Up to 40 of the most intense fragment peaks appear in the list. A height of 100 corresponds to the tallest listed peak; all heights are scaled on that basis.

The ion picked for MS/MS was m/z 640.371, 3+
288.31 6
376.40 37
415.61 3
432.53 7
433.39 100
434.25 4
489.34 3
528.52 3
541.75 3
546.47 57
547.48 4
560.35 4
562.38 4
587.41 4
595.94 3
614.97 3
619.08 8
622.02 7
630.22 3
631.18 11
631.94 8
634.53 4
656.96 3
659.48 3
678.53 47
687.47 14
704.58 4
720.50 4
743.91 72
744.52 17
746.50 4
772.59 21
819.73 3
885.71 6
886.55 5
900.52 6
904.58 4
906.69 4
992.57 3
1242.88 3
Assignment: [TMT6plex]-ISLENVGC[Carbamidomethyl]ASLIGK[TMT6plex]
Assignment confidence: almost certain, 99%
Modifications: a TMT 6/10/11-plex tag on the N-terminus, carbamidomethylation on C8 and a TMT 6/10/11-plex tag on K14 | Chemical formula: C78[13C]8H149N19[15N]2O25S | Matched intensity: 78% | Bond coverage: 7 of 13 | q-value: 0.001 | Protein's organism: Mus musculus
Identified fragments: 376.40 (y1+); 433.39 (y2+); 434.25 (y2+ 13C); 489.34 (y7++); 528.52 (y3-H2O+); 546.47 (y3+); 547.48 (y3+ 13C); 587.41 (b9++); 622.02 (b10-H2O++); 631.18 (b10++); 659.48 (y4+); 678.53 (b11-H2O++); 687.47 (b11++); 743.91 (b12++); 746.50 (y5+); 772.59 (b13++); 885.71 (b6+)

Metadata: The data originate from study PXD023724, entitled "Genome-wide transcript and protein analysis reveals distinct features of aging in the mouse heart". Species of origin: Mus musculus. Conditions of this sample: strain: Diversity Outbred; material: heart; mixed in run: 10 mice of ages 6, 12 and 18 months, both sexes. Enzyme used for proteolysis: trypsin. Which instrument and fragmentation? Orbitrap Fusion and CID. Expect fragment mass errors of up to 0.5 m/z.